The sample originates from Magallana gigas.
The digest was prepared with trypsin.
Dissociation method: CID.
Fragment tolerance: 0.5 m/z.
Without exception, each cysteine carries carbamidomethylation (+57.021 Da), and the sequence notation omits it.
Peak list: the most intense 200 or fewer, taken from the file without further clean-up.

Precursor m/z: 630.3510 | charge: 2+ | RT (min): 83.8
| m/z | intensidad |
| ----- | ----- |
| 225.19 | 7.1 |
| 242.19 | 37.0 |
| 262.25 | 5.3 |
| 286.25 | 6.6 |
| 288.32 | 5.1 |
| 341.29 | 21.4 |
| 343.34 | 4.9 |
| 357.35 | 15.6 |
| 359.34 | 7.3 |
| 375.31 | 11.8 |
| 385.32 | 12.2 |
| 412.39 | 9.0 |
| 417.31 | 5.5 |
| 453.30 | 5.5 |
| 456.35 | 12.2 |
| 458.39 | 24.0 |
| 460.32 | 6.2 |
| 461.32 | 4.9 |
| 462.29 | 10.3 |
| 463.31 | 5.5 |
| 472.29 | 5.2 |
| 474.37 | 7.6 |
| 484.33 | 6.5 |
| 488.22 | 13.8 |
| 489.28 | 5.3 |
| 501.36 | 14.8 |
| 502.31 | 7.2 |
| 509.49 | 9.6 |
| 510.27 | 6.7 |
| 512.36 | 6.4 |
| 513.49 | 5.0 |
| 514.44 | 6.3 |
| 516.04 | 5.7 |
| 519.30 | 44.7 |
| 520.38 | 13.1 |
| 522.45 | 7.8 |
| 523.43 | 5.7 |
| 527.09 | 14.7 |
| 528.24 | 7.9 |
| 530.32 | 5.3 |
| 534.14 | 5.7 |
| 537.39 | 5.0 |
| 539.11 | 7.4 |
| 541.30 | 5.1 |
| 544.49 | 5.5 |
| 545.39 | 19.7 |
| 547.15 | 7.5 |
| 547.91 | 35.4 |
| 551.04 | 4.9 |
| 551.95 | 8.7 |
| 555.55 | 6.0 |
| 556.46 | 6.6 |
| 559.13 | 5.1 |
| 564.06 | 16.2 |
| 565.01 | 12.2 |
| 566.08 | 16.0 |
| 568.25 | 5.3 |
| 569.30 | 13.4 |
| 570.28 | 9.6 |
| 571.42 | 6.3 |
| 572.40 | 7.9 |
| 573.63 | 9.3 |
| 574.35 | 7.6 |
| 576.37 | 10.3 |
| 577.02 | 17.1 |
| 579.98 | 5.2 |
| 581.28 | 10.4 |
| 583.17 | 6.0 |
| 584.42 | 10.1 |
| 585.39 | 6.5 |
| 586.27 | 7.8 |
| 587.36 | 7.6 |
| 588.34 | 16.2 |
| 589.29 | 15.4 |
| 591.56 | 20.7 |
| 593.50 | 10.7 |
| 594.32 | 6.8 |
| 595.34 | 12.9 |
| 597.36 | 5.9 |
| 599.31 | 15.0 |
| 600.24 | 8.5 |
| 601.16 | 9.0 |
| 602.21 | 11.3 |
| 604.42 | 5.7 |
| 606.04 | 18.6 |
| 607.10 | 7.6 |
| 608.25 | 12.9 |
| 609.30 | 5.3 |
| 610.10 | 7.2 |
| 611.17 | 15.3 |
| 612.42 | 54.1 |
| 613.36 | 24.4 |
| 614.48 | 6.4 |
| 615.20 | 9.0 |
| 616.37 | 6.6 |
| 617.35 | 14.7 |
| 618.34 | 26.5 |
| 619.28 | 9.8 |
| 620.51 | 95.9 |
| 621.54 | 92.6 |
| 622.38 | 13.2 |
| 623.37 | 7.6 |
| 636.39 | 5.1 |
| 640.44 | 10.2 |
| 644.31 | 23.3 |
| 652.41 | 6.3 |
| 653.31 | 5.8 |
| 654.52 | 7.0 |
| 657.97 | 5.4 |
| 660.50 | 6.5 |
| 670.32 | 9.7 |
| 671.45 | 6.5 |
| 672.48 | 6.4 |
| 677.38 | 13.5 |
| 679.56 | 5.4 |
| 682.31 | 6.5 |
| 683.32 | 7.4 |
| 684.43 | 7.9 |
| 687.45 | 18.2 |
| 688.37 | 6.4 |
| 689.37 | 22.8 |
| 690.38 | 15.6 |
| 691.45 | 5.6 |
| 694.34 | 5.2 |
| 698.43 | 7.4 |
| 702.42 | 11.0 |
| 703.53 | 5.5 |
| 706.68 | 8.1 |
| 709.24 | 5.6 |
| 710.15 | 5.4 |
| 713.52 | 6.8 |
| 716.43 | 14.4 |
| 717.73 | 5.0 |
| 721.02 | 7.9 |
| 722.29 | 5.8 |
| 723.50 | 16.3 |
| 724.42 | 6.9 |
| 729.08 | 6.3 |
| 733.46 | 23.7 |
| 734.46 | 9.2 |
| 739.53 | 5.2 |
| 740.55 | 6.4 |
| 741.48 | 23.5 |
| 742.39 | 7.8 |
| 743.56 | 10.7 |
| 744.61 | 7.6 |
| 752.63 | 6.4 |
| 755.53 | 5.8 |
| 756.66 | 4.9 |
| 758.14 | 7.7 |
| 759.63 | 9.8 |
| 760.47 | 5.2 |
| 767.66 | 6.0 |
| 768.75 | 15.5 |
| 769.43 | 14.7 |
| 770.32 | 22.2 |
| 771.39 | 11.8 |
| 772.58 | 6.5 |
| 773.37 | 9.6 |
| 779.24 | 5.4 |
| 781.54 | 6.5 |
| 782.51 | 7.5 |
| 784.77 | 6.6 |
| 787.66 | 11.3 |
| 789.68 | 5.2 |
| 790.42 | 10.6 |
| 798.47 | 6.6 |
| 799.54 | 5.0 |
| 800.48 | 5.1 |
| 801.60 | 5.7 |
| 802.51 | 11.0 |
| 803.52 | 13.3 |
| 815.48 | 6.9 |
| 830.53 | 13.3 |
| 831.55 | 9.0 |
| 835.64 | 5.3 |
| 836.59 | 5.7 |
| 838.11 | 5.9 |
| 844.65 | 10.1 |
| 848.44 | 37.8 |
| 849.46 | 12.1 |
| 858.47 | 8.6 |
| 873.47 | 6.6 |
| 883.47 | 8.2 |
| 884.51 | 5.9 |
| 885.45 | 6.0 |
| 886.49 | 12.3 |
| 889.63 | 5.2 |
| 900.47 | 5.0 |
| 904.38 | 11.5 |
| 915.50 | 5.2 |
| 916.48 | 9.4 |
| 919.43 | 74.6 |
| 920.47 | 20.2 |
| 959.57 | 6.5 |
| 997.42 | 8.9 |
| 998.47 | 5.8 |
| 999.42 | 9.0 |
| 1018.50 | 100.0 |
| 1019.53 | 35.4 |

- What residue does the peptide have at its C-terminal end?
  R = arginine.

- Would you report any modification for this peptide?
  No reportable modification.

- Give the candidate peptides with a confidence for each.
  LQVADLTGSSIR (high, 99%)

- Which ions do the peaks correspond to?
  b2-NH3 at 225.19, b2 at 242.19, y2 at 288.32, b3 at 341.29, y3 at 375.31, b4 at 412.39, y4 at 462.29, y5 at 519.30, y5+i at 520.38, y6 at 620.51, b6 at 640.44, y7-NH3 at 716.43, y7 at 733.46, y7+i at 734.46, b7 at 741.48, b7+i at 742.39, b8 at 798.47, y8 at 848.44, y8+i at 849.46, b9 at 885.45, y9 at 919.43, y9+i at 920.47, y10 at 1018.50, y10+i at 1019.53

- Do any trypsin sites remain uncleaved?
  Zero missed sites.

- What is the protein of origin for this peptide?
  Mitochondrial ATP synthase regulatory component factor B (A0A8W8IC80), residues 146 to 157; the same sequence is also encoded elsewhere (other genes: 2).